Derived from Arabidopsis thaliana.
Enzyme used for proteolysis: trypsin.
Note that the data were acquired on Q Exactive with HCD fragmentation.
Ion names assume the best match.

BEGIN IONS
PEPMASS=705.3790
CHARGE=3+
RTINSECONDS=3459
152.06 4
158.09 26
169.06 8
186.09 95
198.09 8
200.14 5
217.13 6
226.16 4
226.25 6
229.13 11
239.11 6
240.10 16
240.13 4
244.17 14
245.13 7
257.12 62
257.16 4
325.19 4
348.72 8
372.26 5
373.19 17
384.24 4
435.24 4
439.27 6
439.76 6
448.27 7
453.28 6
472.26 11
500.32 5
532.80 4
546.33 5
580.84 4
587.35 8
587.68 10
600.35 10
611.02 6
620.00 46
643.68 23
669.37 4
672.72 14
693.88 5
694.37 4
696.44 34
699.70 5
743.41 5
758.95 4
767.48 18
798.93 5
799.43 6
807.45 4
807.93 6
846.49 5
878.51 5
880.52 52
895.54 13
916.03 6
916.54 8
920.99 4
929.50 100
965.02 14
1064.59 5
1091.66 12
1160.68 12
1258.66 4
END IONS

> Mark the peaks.
- 929.50: y16(2+)
- 186.09: b2
- 257.12: b3
- 880.52: y16-H3PO4(2+)
- 620.00: y16(3+)
- 696.44: y6
- 158.09: a2
- 643.68: y17(3+)
- 767.48: y7
- 373.19: int PFQ
- 240.10: b3-NH3
- 672.72: parent-H3PO4(3+)
- 244.17: y2
- 965.02: y17(2+)
- 895.54: y8
- 1091.66: y10
- 1160.68: y11-H3PO4
- 229.13: a3
- 472.26: int PFQV
- 600.35: int PFQVK
- 348.72: y6(2+)
- 916.54: y17-H3PO4(2+) iso1
- 169.06: b2-NH3
- 245.13: int PF
- 448.27: y8(2+)
- 453.28: int PVQK
- 799.43: y14-NH3(2+) iso1
- 916.03: y17-H3PO4(2+)
- 239.11: b3-H2O
- 439.76: y8-NH3(2+)
- 217.13: int PF-CO
- 699.70: parent-NH3(3+)
- 372.26: y3
- 743.41: y13(2+)
- 693.88: y12(2+)
- 500.32: y4
- 878.51: y8-NH3
- 798.93: y14-NH3(2+)
- 546.33: y10(2+)
- 920.99: y16-NH3(2+)
- 580.84: y11-H3PO4(2+)
- 325.19: int PVQ
- 240.13: int AAP
- 257.16: int QK
- 807.45: y14(2+)
- 1258.66: y11
- 226.16: y2-H2O
- 384.24: y7(2+)

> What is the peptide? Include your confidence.
NAAPFQVKS(ph)PVQAPVQKPK
Assignment confidence: almost certain
Close rivals: none